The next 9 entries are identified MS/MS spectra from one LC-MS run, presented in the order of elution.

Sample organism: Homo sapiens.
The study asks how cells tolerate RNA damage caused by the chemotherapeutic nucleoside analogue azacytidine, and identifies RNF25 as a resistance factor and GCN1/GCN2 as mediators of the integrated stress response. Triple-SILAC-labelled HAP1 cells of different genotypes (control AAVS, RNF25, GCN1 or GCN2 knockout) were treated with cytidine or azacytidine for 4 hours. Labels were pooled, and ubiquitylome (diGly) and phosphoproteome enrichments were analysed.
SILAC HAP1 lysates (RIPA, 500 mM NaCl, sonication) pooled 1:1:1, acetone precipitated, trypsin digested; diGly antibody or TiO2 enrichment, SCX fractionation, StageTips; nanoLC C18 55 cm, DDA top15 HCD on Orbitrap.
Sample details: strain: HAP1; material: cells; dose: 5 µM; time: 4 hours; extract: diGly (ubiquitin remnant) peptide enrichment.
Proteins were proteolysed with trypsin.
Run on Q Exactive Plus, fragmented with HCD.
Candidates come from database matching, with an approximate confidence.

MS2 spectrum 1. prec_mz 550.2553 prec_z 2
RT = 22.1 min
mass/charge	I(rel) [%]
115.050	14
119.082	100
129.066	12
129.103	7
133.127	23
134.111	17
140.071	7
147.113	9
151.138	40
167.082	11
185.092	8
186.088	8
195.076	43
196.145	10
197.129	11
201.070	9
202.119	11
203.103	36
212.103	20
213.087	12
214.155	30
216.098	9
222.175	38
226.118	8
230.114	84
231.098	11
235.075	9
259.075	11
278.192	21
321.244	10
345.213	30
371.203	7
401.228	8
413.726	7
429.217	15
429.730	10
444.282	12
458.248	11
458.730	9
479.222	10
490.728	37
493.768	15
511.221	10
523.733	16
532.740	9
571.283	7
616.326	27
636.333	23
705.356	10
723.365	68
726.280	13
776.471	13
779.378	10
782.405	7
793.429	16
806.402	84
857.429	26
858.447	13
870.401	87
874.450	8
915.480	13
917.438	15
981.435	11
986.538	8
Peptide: TQM[+15.9949]SSC[+125.0477]VAK[+4.0251] - 90%
Peak assignments: 151.138 y1+, 222.175 y2+, 321.244 y3+, 636.333 y5+, 723.365 y6+, 870.401 y7+, 230.114 b2+, 133.127 y1-H2O+, 134.111 y1-NH3+, 705.356 y6-H2O+, 806.402 y7-CH4SO+, 981.435 y8-NH3+, 490.728 y8-H2O++, 212.103 b2-H2O+, 213.087 b2-NH3+, 202.119 a2+

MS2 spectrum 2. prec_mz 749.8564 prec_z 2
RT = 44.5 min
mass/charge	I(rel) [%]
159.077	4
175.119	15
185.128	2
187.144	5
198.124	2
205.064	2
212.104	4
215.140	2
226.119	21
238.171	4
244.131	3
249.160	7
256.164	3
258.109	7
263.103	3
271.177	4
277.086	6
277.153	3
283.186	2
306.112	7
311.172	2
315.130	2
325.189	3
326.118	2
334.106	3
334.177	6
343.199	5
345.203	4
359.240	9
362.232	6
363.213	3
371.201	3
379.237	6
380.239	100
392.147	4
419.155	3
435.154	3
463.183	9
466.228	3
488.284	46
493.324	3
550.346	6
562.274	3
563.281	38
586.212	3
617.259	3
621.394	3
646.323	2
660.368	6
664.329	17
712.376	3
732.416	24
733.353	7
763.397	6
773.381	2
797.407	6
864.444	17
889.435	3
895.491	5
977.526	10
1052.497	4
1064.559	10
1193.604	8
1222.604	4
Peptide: TGM[+15.9949]ESLTVTPC[+125.0477]SK[+4.0251] - 90%
Peak assignments: 238.171 y2+, 466.228 y3+, 563.281 y4+, 664.329 y5+, 763.397 y6+, 864.444 y7+, 977.526 y8+, 1064.559 y9+, 1193.604 y10+, 159.077 b2+, 306.112 b3+, 435.154 b4+, 646.323 y5-H2O+, 617.259 b6-H2O+, 334.106 int(GM[+15.9949]E)

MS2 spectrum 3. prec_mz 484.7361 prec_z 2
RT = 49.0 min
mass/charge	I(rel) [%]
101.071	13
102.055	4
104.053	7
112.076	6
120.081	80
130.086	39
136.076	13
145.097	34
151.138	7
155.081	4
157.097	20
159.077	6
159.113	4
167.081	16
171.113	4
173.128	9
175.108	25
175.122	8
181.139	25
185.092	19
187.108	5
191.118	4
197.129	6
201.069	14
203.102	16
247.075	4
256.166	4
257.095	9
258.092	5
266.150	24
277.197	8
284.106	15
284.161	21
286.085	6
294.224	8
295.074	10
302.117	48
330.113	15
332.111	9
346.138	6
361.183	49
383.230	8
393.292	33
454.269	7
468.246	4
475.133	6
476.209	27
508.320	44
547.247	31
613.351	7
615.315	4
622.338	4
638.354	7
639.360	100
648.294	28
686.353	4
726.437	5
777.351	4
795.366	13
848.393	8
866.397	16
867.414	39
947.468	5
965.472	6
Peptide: TC[+125.0477]MDVLR[+6.0201] - 90%
Peak assignments: 181.139 y1+, 294.224 y2+, 393.292 y3+, 508.320 y4+, 639.360 y5+, 867.414 y6+, 330.113 b2+, 277.197 y2-NH3+, 622.338 y5-NH3+, 302.117 a2+, 475.133 int(C[+125.0477]MD), 104.053 immonium M

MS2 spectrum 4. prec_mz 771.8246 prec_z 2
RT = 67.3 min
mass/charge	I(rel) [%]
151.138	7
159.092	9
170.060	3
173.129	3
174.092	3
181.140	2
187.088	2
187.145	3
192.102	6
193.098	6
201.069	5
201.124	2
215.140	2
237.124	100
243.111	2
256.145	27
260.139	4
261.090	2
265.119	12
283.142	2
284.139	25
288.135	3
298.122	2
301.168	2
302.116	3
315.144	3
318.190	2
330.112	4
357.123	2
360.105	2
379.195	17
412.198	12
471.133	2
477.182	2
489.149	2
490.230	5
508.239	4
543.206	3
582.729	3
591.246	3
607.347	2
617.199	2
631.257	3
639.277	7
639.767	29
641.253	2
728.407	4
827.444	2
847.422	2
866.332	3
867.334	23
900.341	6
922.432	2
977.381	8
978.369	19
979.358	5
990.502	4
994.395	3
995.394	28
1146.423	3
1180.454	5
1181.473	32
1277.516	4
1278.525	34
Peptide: TYPWQC[+125.0477]MEC[+125.0477]K[+4.0251] - 90%
Peak assignments: 151.138 y1+, 379.195 y2+, 508.239 y3+, 639.277 y4+, 867.334 y5+, 995.394 y6+, 1181.473 y7+, 591.246 y7++, 1278.525 y8+, 639.767 y8++, 265.119 b2+, 490.230 y3-H2O+, 977.381 y6-H2O+, 978.369 y6-NH3+, 582.729 y7-NH3++, 631.257 y8-NH3++, 237.124 a2+, 256.145 int(PW-CO), 261.090 int(ME), 284.139 int(PW), 315.144 int(WQ), 357.123 int(QC[+125.0477]), 360.105 int(C[+125.0477]M), 412.198 int(PWQ), 489.149 int(C[+125.0477]ME), 543.206 int(WQC[+125.0477]), 900.341 int(PWQC[+125.0477]ME), 159.092 immonium W

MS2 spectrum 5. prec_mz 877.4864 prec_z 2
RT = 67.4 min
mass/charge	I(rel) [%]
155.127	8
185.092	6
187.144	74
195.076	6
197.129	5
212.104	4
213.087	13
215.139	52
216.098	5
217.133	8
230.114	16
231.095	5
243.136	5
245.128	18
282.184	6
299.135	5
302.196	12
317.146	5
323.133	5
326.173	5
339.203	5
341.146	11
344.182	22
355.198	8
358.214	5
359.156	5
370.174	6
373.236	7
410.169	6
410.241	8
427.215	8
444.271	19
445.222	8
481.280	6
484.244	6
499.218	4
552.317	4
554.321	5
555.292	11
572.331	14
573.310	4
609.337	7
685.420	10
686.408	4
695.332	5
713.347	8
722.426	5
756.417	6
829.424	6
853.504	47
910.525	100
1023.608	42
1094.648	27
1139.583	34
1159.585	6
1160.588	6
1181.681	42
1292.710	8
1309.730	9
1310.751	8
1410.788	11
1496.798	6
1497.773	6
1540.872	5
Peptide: TLETQSALGPALQAAFK[Label:13C(6)15N(2)] - 99%
Peak assignments: 155.127 y1+, 302.196 y2+, 373.236 y3+, 444.271 y4+, 572.331 y5+, 685.420 y6+, 853.504 y8+, 910.525 y9+, 1023.608 y10+, 1094.648 y11+, 1181.681 y12+, 1309.730 y13+, 1410.788 y14+, 215.139 b2+, 344.182 b3+, 197.129 b2-H2O+, 326.173 b3-H2O+, 427.215 b4-H2O+, 713.347 b7-H2O+, 187.144 a2+, 212.104 int(TQ-H2O), 216.098 int(QS), 230.114 int(TQ), 243.136 int(LE), 282.184 int(PAL), 299.135 int(TQS-H2O), 317.146 int(TQS), 339.203 int(ALGP), 341.146 int(ETQ-H2O), 359.156 int(ETQ), 410.241 int(PALQ), 481.280 int(PALQA), 552.317 int(PALQAA)

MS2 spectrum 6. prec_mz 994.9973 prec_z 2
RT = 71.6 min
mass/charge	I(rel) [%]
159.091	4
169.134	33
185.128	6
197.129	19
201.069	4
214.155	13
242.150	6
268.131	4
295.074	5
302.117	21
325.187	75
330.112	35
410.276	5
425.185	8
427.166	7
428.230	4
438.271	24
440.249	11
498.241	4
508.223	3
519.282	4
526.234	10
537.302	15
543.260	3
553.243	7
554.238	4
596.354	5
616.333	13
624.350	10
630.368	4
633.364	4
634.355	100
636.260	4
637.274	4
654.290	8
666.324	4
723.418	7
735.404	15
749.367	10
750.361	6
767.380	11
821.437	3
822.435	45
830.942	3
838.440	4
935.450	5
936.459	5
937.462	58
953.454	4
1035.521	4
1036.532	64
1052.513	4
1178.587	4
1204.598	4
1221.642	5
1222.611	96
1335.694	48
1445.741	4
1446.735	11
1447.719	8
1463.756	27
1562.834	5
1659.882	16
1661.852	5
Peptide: TC[+125.0477]PVQLWVDSTPPPGTR[+10.0083] - 90%
Peak assignments: 185.128 y1+, 440.249 y4+, 537.302 y5+, 634.355 y6+, 735.404 y7+, 822.435 y8+, 937.462 y9+, 1036.532 y10+, 1222.611 y11+, 1335.694 y12+, 1463.756 y13+, 1562.834 y14+, 1659.882 y15+, 330.112 b2+, 427.166 b3+, 526.234 b4+, 654.290 b5+, 767.380 b6+, 953.454 b7+, 325.187 y3-H2O+, 1204.598 y11-H2O+, 1445.741 y13-H2O+, 1446.735 y13-NH3+, 821.437 y15-H2O++, 508.223 b4-H2O+, 749.367 b6-H2O+, 935.450 b7-H2O+, 302.117 a2+, 498.241 a4+, 169.134 int(PV-CO), 197.129 int(PV), 214.155 int(QL-CO), 242.150 int(QL), 425.185 int(C[+125.0477]PV), 428.230 int(QLW), 438.271 int(PVQL), 553.243 int(C[+125.0477]PVQ), 624.350 int(PVQLW), 723.418 int(PVQLWV), 159.091 immonium W, 936.459 b7-H2O+ isotope

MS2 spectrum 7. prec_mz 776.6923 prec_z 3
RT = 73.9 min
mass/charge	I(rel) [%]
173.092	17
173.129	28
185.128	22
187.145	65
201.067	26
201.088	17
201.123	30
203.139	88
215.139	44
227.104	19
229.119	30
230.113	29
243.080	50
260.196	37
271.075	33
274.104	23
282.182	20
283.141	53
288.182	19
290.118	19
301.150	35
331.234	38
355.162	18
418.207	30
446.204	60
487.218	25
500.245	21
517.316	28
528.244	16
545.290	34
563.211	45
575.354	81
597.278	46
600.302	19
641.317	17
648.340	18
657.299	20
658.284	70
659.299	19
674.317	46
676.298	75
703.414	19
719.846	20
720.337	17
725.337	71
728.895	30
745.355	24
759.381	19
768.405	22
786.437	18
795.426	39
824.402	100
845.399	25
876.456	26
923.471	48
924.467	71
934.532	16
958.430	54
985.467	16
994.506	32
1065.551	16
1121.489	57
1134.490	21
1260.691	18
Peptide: TLFQAC[+125.0477]TDEEAAVVQSC[+125.0477]TR[+6.0201] - 90%
Peak assignments: 282.182 y2+, 597.278 y4+, 725.337 y5+, 824.402 y6+, 923.471 y7+, 994.506 y8+, 1065.551 y9+, 719.846 y12++, 215.139 b2+, 1134.490 b9+, 187.145 a2+

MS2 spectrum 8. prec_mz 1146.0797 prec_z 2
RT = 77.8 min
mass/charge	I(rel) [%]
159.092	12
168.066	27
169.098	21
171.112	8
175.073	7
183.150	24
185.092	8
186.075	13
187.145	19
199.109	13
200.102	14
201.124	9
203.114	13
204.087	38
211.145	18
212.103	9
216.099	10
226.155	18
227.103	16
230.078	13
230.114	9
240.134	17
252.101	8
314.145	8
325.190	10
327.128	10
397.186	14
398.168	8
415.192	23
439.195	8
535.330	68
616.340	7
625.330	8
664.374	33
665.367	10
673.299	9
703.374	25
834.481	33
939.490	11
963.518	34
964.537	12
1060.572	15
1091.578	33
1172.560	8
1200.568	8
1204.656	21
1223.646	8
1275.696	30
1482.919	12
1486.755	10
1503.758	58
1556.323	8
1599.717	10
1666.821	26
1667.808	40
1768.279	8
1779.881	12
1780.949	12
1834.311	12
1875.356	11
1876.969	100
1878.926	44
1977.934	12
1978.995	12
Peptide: GGAQTPLYC[+125.0477]ALQEGIEPLSGR[+6.0201] - 90%
Peak assignments: 325.190 y3+, 535.330 y5+, 664.374 y6+, 834.481 y8+, 963.518 y9+, 1091.578 y10+, 1204.656 y11+, 1275.696 y12+, 1503.758 y13+, 1666.821 y14+, 1779.881 y15+, 1876.969 y16+, 314.145 b4+, 415.192 b5+, 625.330 b7+, 1200.568 b11+, 397.186 b5-H2O+, 398.168 b5-NH3+, 171.112 int(GI), 183.150 int(PL-CO), 199.109 int(TP), 200.102 int(AQ), 201.124 int(LS), 211.145 int(PL), 212.103 int(QT-H2O), 227.103 int(EP), 230.114 int(QT), 673.299 int(PLYC[+125.0477]A)

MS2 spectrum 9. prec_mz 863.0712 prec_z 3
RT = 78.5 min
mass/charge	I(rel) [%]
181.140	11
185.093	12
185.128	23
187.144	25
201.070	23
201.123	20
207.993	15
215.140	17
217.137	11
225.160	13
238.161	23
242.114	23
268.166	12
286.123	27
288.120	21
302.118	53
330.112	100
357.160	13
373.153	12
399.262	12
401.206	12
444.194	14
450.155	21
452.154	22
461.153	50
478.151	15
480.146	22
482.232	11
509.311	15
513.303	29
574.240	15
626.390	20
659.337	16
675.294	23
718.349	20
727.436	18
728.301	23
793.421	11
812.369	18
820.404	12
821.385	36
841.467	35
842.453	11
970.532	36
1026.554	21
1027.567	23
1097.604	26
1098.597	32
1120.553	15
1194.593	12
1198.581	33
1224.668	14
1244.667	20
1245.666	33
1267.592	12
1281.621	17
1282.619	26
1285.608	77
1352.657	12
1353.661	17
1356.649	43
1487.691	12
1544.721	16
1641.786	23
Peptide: TC[+125.0477]MIATISPGMASC[+125.0477]ENTLNTLR[+10.0083] - 90%
Peak assignments: 185.128 y1+, 399.262 y3+, 513.303 y4+, 626.390 y5+, 727.436 y6+, 841.467 y7+, 970.532 y8+, 1198.581 y9+, 1285.608 y10+, 1356.649 y11+, 1487.691 y12+, 1544.721 y13+, 1641.786 y14+, 821.385 y14++, 330.112 b2+, 461.153 b3+, 574.240 b4+, 1267.592 y10-H2O+, 812.369 y14-H2O++, 1120.553 y20-H2O++, 302.118 a2+, 185.093 int(SP), 187.144 int(TI-CO), 201.123 int(IS), 215.140 int(TI), 242.114 int(SPG), 286.123 int(PGM), 357.160 int(PGMA), 373.153 int(SPGM), 444.194 int(PGMAS)